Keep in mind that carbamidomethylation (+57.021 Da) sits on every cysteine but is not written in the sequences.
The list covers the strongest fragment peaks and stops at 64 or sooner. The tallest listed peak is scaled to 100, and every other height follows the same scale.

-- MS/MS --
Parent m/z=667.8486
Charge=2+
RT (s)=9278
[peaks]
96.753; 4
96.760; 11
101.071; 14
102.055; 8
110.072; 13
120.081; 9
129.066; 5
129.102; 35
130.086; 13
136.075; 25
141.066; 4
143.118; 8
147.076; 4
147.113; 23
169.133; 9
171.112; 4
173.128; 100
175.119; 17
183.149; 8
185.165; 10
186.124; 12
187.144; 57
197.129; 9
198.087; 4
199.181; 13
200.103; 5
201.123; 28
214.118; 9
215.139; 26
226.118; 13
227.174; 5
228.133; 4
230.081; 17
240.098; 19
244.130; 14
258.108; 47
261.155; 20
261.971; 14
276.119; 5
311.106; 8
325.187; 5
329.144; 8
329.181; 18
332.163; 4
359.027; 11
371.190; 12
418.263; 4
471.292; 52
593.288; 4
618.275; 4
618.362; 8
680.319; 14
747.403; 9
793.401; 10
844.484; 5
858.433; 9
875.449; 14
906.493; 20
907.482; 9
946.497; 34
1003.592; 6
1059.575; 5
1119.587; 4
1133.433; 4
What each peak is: 147.113 [y1 +K]; 261.155 [y2 +N]; 471.292 [y4 +PI]; 618.362 [y5 +F]; 747.403 [y6 +E]; 946.497 [y8 +AQ]; 1059.575 [y9 +I]; 276.119 [b3 +SST]; 129.102 [y1-H2O]; 130.086 [y1-NH3]; 244.130 [y2-NH3]; 858.433 [y7-NH3]; 258.108 [b3-H2O]; 371.190 [b4-H2O]; 147.076 [a2]; 325.187 [int PIN]; 329.144 [int AQE]; 101.071 [imm. Q]; 102.055 [imm. E]; 120.081 [imm. F]
Leading candidate: SSTIAQEFPINK
Confidence in the match: secure, 99%
Other possibilities: none
Calculated monoisotopic mass: 1333.6878 Da
Mass error: -3.8 ppm
Matched intensity: 36%
Cleavages seen: 7 of 11
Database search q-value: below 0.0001
Source protein: Phenylalanine--tRNA ligase beta subunit (TRIADDRAFT_50402, B3RZG9)
Protein positions: 327-338
Order not fixed by the main ion series: S1-T3, A5-Q6, P9-I10

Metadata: Sample from Trichoplax sp. H2. Experimental condition: material: whole animals. The proteins were cleaved with trypsin. Acquisition details: instrument Q Exactive, fragmentation HCD.